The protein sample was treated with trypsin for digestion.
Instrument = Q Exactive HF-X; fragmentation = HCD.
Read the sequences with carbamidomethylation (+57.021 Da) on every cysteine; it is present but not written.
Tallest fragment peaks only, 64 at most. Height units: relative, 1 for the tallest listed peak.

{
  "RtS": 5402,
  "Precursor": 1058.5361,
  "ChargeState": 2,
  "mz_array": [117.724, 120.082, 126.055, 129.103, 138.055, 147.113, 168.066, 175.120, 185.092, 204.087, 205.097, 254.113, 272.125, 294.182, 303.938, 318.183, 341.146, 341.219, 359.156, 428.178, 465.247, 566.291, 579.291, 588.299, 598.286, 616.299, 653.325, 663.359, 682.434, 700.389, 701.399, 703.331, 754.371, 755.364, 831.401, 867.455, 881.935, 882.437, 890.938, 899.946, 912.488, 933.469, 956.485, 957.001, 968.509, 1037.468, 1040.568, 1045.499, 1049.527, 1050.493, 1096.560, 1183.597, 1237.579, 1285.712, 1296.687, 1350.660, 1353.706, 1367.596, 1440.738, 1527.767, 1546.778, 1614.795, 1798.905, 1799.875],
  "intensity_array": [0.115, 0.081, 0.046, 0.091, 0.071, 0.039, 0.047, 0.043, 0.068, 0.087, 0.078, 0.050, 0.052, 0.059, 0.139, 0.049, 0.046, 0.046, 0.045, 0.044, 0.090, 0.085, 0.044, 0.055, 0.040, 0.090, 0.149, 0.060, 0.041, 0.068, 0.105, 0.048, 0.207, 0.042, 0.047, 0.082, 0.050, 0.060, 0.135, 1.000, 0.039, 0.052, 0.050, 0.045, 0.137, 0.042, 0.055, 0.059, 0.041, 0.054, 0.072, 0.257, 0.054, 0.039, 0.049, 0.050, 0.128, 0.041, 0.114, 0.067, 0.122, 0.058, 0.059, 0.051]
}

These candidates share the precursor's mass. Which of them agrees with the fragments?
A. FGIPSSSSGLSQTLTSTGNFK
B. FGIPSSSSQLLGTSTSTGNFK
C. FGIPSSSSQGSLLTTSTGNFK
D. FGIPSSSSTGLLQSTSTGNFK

Option A, FGIPSSSSGLSQTLTSTGNFK.

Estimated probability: 0.99
Labelled peaks: 120.082 = imm(F) | 129.103 = y1-H2O+ | 147.113 = y1+ | 185.092 = PS internal | 205.097 = b2+ | 254.113 = PSS-H2O internal | 272.125 = PSS internal | 294.182 = y2+ | 318.183 = b3+ | 359.156 = PSSS internal | 465.247 = y4+ | 566.291 = y5+ | 653.325 = y6+ | 754.371 = y7+ | 867.455 = y8+ | 890.938 = y18-H2O++ | 899.946 = y18++ | 933.469 = b10+ | 956.485 = y19++ | 968.509 = y9+ | 1049.527 = parent-H2O++ | 1096.560 = y10+ | 1183.597 = y11+ | 1296.687 = y12+ | 1353.706 = y13+ | 1440.738 = y14+ | 1527.767 = y15+ | 1614.795 = y16+ | 1798.905 = y18+